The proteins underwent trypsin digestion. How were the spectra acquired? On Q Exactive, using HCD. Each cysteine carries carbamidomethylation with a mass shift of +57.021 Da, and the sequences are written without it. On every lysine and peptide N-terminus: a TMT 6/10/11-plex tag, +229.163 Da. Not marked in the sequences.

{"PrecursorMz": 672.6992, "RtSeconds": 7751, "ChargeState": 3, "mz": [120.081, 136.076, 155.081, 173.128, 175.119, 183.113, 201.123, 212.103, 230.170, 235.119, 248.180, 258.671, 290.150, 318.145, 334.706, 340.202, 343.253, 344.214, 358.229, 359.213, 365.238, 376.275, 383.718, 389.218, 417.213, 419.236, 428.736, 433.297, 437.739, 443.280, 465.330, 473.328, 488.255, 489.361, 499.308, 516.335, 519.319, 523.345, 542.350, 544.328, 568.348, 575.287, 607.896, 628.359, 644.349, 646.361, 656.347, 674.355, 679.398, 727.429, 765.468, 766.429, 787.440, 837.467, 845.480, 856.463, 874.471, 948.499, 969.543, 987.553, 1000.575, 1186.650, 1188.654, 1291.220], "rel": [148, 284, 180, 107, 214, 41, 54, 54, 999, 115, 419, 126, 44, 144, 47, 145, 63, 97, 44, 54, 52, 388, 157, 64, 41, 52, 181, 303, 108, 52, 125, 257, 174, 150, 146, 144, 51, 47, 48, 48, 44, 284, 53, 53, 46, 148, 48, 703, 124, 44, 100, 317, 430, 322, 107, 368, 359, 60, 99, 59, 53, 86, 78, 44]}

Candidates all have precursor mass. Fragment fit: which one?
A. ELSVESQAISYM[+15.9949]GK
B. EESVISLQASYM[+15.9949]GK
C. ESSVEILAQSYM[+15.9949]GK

Option B, EESVISLQASYM[+15.9949]GK. How many b and y ions match? 6 for A, 10 for B and 7 for C.

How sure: fairly confident
Matched peaks:
imm. Y	136.08
intact tag	230.17
b1	359.21
y1	376.28
y2	433.30
b2	488.26
y3-CH4SO	516.34
b3	575.29
a4	646.36
b4-H2O	656.35
b4	674.36
y4-CH4SO	679.40
y5-CH4SO	766.43
b5	787.44
y6-CH4SO	837.47
b6-H2O	856.46
b6	874.47
b7-H2O	969.54
b7	987.55
b9	1186.65